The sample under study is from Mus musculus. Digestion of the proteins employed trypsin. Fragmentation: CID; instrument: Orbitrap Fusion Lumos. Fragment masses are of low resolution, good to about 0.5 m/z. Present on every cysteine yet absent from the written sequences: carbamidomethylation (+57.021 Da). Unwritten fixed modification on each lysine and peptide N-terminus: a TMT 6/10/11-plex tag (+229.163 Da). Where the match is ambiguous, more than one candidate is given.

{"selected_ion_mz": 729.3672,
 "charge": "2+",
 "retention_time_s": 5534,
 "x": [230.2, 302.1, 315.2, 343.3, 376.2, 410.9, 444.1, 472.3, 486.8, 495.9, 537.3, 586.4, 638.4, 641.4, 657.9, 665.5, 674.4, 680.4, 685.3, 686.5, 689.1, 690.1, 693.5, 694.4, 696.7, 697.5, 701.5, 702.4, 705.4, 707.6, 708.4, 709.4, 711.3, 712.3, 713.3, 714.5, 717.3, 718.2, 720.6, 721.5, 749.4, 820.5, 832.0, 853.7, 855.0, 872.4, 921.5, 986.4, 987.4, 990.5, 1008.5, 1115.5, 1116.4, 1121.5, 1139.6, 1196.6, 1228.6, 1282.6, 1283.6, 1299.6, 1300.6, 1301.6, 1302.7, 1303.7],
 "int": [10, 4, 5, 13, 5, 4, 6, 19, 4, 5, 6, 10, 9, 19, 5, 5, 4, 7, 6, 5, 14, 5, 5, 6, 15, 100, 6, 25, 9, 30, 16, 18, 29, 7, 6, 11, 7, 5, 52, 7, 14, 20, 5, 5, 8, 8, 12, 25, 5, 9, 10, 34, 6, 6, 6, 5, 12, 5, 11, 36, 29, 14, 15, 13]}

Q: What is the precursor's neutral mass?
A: It is 1456.720 Da, since (m/z − 1.00728) × 2 gives that value.

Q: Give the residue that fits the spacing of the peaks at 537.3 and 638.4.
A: The interval measures 101.1 and matches threonine (T), residue mass 101.0.

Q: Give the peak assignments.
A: {"302.1": "y3-NH3", "315.2": "a1", "343.3": "b1", "472.3": "b2", "537.3": "y5", "586.4": "b3", "638.4": "y6", "709.4": "y7", "720.6": "parent-H2O 2+", "749.4": "b4", "820.5": "b5", "872.4": "y8", "921.5": "b6", "986.4": "y9", "987.4": "y9 isotope", "990.5": "b7-H2O", "1008.5": "b7", "1115.5": "y10", "1116.4": "y10 isotope", "1121.5": "b8-H2O", "1139.6": "b8", "1196.6": "b9", "1283.6": "b10"}

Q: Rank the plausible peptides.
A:
- LENYATSMGSR | confident

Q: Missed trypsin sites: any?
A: No.

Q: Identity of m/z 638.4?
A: Assignment for m/z 638.4: y6, i.e. the last 6 residues (TSMGSR), charge 1+.

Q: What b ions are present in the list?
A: b1, b2, b3, b4, b5, b6, b7, b8, b9 and b10.